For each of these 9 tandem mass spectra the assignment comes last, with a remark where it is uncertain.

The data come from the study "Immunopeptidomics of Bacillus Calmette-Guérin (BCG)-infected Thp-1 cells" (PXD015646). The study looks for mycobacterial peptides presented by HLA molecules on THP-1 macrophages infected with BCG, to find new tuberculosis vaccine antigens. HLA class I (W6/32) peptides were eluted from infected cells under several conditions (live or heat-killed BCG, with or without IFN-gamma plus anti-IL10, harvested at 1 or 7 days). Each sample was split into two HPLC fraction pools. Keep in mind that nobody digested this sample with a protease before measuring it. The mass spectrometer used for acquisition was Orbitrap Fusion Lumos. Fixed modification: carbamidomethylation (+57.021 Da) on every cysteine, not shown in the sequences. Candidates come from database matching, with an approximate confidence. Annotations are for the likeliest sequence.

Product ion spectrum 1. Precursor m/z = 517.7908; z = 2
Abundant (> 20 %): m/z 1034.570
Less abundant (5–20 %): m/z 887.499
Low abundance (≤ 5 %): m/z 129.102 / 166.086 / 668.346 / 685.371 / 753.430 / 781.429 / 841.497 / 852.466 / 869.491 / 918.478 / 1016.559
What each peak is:
| m/z | ion |
|---|---|
| 166.086 | y1 |
| 685.371 | b6 |
| 869.491 | b8 |
| 918.478 | y8-17 |
| 668.346 | b6-17 |
| 781.429 | b7-17 |
| 852.466 | b8-17 |
| 129.102 | a2 |
| 841.497 | a8 |
| 1034.570 | prec |
Top candidate: VGRSREIAF - 90%

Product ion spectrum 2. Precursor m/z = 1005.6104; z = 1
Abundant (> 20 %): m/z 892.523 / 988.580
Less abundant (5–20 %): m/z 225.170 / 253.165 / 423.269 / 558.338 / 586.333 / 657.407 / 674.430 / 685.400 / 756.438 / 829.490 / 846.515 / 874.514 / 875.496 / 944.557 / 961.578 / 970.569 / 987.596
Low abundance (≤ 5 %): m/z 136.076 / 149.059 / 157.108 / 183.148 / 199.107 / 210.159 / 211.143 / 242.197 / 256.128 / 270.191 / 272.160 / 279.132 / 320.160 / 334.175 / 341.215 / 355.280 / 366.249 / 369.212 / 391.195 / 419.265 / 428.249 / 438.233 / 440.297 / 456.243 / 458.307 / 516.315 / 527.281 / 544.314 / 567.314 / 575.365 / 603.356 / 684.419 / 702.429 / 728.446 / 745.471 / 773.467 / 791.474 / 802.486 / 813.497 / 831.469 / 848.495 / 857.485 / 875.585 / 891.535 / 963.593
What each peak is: none made
Top candidate: unassigned

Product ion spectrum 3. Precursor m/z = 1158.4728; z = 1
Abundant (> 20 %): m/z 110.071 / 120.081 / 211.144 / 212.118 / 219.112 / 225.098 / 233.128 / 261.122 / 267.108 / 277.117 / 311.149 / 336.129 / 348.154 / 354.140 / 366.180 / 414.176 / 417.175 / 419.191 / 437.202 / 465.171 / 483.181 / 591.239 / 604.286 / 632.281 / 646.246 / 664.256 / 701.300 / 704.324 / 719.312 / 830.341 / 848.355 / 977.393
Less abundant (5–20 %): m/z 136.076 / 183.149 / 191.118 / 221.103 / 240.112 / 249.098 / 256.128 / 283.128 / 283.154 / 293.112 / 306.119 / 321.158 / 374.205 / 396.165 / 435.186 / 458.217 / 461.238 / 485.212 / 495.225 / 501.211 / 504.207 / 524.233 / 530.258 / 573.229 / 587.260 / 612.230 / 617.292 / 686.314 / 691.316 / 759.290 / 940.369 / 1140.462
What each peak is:
| m/z | ion |
|---|---|
| 664.256 | y5 |
| 940.369 | y7 |
| 219.112 | b2 |
| 366.180 | b3 |
| 495.225 | b4 |
| 632.281 | b5 |
| 719.312 | b6 |
| 848.355 | b7 |
| 977.393 | b8 |
| 293.112 | y2-18 |
| 646.246 | y5-18 |
| 701.300 | b6-18 |
| 830.341 | b7-18 |
| 191.118 | a2 |
| 604.286 | a5 |
| 691.316 | a6 |
| 1140.462 | prec-18 |
| 336.129 | internal EHS-18 |
| 348.154 | internal AFE |
| 354.140 | internal EHS |
| 396.165 | internal FEH-18 |
| 414.176 | internal FEH |
| 483.181 | internal EHSE |
| 485.212 | internal AFEH |
| 501.211 | internal FEHS |
| 110.071 | H immonium |
| 120.081 | F immonium |
| 136.076 | Y immonium |
Top candidate: FAFEHSEEY - 99%

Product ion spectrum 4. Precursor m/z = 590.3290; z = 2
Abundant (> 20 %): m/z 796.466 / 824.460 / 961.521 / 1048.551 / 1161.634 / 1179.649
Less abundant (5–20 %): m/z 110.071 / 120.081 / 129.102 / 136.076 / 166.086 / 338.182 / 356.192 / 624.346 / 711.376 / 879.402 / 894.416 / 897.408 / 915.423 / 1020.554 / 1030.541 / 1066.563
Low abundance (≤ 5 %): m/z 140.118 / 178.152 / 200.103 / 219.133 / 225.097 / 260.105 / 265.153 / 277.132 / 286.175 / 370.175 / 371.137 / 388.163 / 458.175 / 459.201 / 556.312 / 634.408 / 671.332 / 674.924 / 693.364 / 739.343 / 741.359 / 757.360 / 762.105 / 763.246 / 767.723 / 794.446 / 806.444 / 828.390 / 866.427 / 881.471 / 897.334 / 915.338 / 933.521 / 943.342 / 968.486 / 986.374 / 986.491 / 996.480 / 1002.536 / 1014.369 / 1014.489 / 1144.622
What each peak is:
| m/z | ion |
|---|---|
| 219.133 | y2 |
| 356.192 | y3 |
| 556.312 | y5 |
| 671.332 | y6 |
| 881.471 | y8 |
| 624.346 | b6 |
| 711.376 | b7 |
| 824.460 | b8 |
| 961.521 | b9 |
| 1048.551 | b10 |
| 338.182 | y3-18 |
| 693.364 | b7-18 |
| 806.444 | b8-18 |
| 1030.541 | b10-18 |
| 796.466 | a8 |
| 933.521 | a9 |
| 1020.554 | a10 |
| 1179.649 | prec |
| 110.071 | H immonium |
Top candidate: RAAPLDSIHSL - 99%

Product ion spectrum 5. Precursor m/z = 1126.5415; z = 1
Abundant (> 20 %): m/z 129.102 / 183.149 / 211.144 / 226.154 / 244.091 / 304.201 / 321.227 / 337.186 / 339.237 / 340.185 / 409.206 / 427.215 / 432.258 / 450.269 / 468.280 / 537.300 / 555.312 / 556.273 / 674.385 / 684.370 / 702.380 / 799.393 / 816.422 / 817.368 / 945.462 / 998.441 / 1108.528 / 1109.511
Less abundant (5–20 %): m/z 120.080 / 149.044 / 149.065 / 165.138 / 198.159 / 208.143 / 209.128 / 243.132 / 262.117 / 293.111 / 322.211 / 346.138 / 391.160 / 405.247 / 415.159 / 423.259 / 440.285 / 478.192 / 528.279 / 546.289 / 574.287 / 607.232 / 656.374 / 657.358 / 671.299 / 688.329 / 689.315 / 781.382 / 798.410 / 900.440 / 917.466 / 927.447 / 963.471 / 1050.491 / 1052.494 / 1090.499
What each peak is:
| m/z | ion |
|---|---|
| 998.441 | y8 |
| 226.154 | b2 |
| 339.237 | b3 |
| 468.280 | b4 |
| 555.312 | b5 |
| 702.380 | b6 |
| 816.422 | b7 |
| 945.462 | b8 |
| 293.111 | y2-18 |
| 450.269 | b4-18 |
| 537.300 | b5-18 |
| 684.370 | b6-18 |
| 798.410 | b7-18 |
| 799.393 | b7-17 |
| 927.447 | b8-18 |
| 198.159 | a2 |
| 440.285 | a4 |
| 674.385 | a6 |
| 917.466 | a8 |
| 1108.528 | prec-18 |
| 1109.511 | prec-17 |
| 183.149 | internal PI-28 |
| 211.144 | internal PI |
| 243.132 | internal IE |
| 244.091 | internal NE |
| 262.117 | internal FN |
| 340.185 | internal PIE |
| 391.160 | internal FNE |
| 427.215 | internal PIES |
| 478.192 | internal ESFN |
| 574.287 | internal PIESF |
| 688.329 | internal PIESFN |
| 120.080 | F immonium |
Top candidate: KPIESFNEY - 99%

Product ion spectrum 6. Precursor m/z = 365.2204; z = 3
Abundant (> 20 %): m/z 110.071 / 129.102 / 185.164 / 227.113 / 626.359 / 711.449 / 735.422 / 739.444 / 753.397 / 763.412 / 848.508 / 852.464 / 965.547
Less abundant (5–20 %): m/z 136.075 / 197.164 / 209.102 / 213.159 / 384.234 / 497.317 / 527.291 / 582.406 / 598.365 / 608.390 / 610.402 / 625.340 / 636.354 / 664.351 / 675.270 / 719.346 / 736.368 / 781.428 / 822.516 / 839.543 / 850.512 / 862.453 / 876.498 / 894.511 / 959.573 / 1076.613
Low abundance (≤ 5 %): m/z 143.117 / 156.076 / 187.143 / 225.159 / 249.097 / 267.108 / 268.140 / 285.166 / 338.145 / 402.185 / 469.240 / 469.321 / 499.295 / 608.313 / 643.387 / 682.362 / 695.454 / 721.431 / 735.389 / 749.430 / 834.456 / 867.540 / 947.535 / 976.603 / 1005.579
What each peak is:
| m/z | ion |
|---|---|
| 227.113 | y2 |
| 469.240 | y4 |
| 625.340 | y5 |
| 753.397 | y6 |
| 852.464 | y7 |
| 965.547 | y8 |
| 867.540 | b7 |
| 209.102 | y2-18 |
| 338.145 | y3-18 |
| 608.313 | y5-17 |
| 735.389 | y6-18 |
| 736.368 | y6-17 |
| 834.456 | y7-18 |
| 947.535 | y8-18 |
| 225.159 | b2-17 |
| 608.390 | b5-17 |
| 850.512 | b7-17 |
| 839.543 | a7 |
| 384.234 | internal VQR |
| 497.317 | internal LVQR |
| 527.291 | internal QRLE |
| 110.071 | H immonium |
Top candidate: KLVQRLEHA - 99%

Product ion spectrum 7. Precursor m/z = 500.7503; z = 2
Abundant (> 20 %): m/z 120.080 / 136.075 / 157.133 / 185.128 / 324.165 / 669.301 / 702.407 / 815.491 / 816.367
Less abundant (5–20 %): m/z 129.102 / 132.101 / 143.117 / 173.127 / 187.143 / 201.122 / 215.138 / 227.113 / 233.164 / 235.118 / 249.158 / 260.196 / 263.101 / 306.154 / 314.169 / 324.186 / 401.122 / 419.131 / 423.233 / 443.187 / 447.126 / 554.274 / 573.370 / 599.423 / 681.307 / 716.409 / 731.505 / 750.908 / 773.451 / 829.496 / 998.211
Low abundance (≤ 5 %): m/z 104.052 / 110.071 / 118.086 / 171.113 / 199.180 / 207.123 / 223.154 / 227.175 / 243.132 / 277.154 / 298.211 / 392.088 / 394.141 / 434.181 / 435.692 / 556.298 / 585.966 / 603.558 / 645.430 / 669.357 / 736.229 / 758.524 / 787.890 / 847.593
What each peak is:
| m/z | ion |
|---|---|
| 227.113 | y2 |
| 324.165 | y3 |
| 423.233 | y4 |
| 554.274 | y5 |
| 669.301 | y6 |
| 816.367 | y7 |
| 185.128 | b2 |
| 306.154 | y3-18 |
| 157.133 | a2 |
| 207.123 | internal PH-28 |
| 235.118 | internal PH |
| 263.101 | internal FD |
| 394.141 | internal FDM |
| 104.052 | M immonium |
| 110.071 | H immonium |
| 120.080 | F immonium |
Top candidate: ALFDMVPHA - 99%

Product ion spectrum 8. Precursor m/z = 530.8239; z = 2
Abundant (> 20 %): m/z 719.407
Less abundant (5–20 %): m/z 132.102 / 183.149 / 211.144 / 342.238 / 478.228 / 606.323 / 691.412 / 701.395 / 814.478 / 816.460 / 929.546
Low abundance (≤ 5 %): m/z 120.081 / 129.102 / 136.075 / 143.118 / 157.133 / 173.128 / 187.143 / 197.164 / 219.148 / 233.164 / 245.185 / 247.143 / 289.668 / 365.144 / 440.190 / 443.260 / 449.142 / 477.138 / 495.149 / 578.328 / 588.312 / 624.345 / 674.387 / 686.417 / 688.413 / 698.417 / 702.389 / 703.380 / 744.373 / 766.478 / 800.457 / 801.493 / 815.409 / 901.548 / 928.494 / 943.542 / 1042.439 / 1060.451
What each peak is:
| m/z | ion |
|---|---|
| 132.102 | y1 |
| 245.185 | y2 |
| 342.238 | y3 |
| 443.260 | b4 |
| 606.323 | b5 |
| 719.407 | b6 |
| 816.460 | b7 |
| 929.546 | b8 |
| 588.312 | b5-18 |
| 701.395 | b6-18 |
| 578.328 | a5 |
| 691.412 | a6 |
| 901.548 | a8 |
| 183.149 | internal IP-28 |
| 211.144 | internal IP |
| 365.144 | internal NSY |
| 478.228 | internal INSY |
| 136.075 | Y immonium |
Top candidate: KINSYIPIL - 99%

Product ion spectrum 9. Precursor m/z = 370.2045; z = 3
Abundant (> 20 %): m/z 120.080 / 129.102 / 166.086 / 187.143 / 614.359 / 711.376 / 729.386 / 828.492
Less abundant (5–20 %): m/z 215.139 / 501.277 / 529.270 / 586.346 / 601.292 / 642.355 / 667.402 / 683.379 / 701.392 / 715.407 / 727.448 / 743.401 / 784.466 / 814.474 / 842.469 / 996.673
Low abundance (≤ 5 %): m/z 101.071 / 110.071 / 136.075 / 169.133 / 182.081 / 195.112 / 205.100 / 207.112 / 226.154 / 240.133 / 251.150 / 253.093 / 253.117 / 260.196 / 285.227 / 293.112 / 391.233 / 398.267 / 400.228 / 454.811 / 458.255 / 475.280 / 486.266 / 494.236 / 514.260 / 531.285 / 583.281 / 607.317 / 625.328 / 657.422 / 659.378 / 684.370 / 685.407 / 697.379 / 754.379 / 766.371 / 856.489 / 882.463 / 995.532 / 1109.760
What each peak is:
| m/z | ion |
|---|---|
| 166.086 | y1 |
| 253.117 | y2 |
| 766.371 | y6 |
| 215.139 | b2 |
| 458.255 | b4 |
| 614.359 | b5 |
| 743.401 | b6 |
| 856.489 | b7 |
| 187.143 | a2 |
| 715.407 | a6 |
| 828.492 | a7 |
| 400.228 | internal KDR |
| 486.266 | internal RELS |
| 514.260 | internal DREL |
| 529.270 | internal KDRE |
| 120.080 | F immonium |
Top candidate: TLKDRELSF - 99%